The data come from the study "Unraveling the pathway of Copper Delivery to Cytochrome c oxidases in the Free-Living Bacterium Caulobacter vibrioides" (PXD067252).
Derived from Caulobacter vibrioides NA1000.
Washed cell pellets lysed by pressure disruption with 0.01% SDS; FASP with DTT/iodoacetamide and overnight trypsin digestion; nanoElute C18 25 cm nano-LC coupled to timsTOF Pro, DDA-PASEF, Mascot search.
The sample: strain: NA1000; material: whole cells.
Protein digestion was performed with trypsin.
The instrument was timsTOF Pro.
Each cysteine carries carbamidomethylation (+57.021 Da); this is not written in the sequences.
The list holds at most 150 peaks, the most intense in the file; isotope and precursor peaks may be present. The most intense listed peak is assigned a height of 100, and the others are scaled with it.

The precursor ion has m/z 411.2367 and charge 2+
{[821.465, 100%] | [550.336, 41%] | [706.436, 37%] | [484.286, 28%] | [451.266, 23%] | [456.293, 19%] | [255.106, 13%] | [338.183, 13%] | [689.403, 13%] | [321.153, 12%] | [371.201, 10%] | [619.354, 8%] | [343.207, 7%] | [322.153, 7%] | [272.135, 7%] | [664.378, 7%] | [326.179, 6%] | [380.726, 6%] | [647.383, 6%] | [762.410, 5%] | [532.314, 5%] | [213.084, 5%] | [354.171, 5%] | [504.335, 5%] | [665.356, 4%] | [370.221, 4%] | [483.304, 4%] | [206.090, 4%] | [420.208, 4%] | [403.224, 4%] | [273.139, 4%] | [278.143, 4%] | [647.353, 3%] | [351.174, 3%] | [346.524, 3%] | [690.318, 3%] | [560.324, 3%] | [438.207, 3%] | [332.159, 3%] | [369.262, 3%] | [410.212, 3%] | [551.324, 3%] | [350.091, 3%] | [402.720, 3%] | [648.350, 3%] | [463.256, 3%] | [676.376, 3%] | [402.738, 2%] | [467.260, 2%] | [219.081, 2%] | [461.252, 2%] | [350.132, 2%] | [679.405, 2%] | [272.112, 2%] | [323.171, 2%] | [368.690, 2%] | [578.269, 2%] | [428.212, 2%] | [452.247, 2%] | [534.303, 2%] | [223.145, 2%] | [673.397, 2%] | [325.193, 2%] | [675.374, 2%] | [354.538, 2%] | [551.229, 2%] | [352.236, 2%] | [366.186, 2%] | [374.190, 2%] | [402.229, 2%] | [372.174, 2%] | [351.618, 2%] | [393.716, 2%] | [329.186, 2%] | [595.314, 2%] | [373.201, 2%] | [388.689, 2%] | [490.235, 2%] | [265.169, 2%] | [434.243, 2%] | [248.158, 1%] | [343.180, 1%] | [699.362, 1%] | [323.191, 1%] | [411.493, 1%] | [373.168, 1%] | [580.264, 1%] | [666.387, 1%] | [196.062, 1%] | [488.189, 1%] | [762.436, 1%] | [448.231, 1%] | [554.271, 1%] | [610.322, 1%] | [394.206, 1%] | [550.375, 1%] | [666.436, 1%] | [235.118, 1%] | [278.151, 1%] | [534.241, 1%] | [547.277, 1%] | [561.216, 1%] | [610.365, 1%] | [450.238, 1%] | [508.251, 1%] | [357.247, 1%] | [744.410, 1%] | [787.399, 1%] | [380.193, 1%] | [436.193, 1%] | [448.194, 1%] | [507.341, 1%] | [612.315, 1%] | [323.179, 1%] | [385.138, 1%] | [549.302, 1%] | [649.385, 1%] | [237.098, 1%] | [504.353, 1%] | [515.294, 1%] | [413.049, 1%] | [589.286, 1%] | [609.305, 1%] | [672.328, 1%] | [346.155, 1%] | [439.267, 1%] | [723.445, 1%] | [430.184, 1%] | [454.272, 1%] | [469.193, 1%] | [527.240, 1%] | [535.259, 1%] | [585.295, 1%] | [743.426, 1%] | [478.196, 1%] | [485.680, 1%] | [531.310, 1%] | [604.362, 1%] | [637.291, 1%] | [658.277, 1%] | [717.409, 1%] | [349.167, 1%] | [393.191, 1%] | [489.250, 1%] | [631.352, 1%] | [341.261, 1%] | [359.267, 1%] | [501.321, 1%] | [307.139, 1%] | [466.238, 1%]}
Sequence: DRKAFGK
ID confidence: toss-up
Fragment annotation: y5 (550.336) | y6 (706.436) | b2 (272.135) | b6(2+) (338.183) | y6-17 (689.403) | b2-17 (255.106) | prec-18(2+) (402.229) | prec-17(2+) (402.720) | prec (821.465)